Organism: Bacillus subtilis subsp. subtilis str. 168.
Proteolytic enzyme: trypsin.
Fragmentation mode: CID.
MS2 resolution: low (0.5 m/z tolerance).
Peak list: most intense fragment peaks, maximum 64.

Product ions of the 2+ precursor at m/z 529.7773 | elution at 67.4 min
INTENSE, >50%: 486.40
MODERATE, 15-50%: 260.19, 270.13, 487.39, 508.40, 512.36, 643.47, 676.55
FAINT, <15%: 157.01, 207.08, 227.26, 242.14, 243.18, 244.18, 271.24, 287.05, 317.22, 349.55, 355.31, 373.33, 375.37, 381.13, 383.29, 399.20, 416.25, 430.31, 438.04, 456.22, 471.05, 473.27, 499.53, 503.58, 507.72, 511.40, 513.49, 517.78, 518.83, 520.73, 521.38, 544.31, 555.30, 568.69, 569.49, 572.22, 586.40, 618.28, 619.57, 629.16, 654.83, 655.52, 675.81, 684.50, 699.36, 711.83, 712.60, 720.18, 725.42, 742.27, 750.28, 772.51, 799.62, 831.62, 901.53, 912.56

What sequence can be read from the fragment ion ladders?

Precursor m/z 529.7773, charge 2+, neutral mass 1057.540 Da.

y ladder, read from the C-terminal end, beginning with water plus a proton (19.018):
y2 260.19: +241.17 = a gap, perhaps K/Q + L/I
y3 317.22: +57.03 = G
y4 430.31: +113.09 = L/I
y5 487.39: +57.08 = G
y6 586.40: +99.01 = V
y7 643.47: +57.07 = G
y8 772.51: +129.04 = E
y9 901.53: +129.02 = E
Subtract the last y ion from the whole peptide (MH+): 157.02 = a gap, left open

b series, read from the N-terminus, starting from a proton (1.007):
b? 287.05: +286.04 = a gap, left open
b? 416.25: +129.20 = E
b? 473.27: +57.02 = G
b? 572.22: +98.95 = V
b? 629.16: +56.94 = G
b? 742.27: +113.11 = L/I
b? 912.56: +170.29 = a gap, perhaps A + V, or G + L/I
Step from the final b ion to the whole peptide (MH+ - H2O): 127.98 = K/Q

Given the precursor mass, the b ion at 912.56 and the y ion at 260.19 break bonds that are 113.20 apart: L/I

What the steps support is (157.02 Da)EEGVGLGL(K/Q); they leave the rest open. Each L may be isoleucine.

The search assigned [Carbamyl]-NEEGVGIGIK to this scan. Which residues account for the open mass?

157.02 Da is [Carbamyl]-N, whose residues add up to 157.049.
Total: 1057.540 Da calculated, 1057.540 Da from the precursor.

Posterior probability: 85%
Matched peaks: 242.14 y2-H2O, 260.19 y2, 270.13 b2-NH3, 287.05 b2, 317.22 y3, 399.20 b3-NH3, 416.25 b3, 430.31 y4, 456.22 b4-NH3, 473.27 b4, 487.39 y5, 520.73 prec-H2O++, 544.31 a5, 555.30 b5-NH3, 569.49 y6-NH3, 572.22 b5, 586.40 y6, 629.16 b6, 643.47 y7, 742.27 b7, 772.51 y8, 901.53 y9, 912.56 b9